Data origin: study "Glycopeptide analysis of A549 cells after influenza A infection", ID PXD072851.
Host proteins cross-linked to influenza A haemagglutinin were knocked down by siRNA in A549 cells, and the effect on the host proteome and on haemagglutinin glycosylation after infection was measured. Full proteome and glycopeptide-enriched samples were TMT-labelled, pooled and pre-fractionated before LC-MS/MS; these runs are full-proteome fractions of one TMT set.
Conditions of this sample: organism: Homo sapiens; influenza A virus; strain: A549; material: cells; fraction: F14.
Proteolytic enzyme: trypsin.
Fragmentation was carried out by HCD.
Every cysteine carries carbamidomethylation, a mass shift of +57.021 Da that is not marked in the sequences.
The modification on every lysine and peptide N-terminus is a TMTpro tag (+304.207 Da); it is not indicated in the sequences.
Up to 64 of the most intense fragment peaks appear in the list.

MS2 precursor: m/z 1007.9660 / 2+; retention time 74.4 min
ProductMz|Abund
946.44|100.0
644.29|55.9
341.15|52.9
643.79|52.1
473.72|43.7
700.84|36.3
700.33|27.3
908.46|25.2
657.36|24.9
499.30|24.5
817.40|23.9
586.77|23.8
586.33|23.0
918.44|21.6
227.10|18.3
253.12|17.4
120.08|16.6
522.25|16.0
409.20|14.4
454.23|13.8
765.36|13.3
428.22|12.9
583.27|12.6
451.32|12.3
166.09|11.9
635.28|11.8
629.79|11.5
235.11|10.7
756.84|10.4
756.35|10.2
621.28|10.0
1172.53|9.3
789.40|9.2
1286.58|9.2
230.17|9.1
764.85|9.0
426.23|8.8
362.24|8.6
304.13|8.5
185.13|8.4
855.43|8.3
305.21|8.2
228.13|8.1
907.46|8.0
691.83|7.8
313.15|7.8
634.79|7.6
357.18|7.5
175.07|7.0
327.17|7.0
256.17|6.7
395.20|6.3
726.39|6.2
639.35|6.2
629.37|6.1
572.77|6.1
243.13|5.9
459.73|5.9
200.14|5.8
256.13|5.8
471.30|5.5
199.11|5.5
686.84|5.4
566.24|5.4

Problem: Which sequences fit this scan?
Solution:
- GHSACEPENLEFSSF	very strong

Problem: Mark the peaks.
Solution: {"imm F": 120.08, "y1": 166.09, "SS internal": 175.07, "EP-CO internal": 199.11, "NL-CO internal": 200.14, "EP internal": 227.10, "NL internal": 228.13, "y2-H2O": 235.11, "LE internal": 243.13, "y2": 253.12, "whole tag": 305.21, "PEN internal": 341.15, "ENL internal": 357.18, "b1": 362.24, "PENL internal": 454.23, "a2": 471.30, "b2": 499.30, "b7(2+)": 522.25, "PENLE internal": 583.27, "b3": 586.33, "b8(2+)": 586.77, "a4": 629.37, "b9-H2O(2+)": 634.79, "b9-NH3(2+)": 635.28, "b4-H2O": 639.35, "b9(2+)": 643.79, "b9(2+) iso1": 644.29, "b4": 657.36, "b10(2+)": 700.33, "b10(2+) iso1": 700.84, "b11-NH3(2+)": 756.35, "b11-NH3(2+) iso1": 756.84, "b11(2+)": 764.85, "b11(2+) iso1": 765.36, "a5": 789.40, "b5": 817.40, "a6": 918.44, "b6": 946.44, "b8": 1172.53, "b9": 1286.58}

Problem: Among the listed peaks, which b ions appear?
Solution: b1, b2, b3, b4, b5, b6, b7, b8, b9, b10 and b11.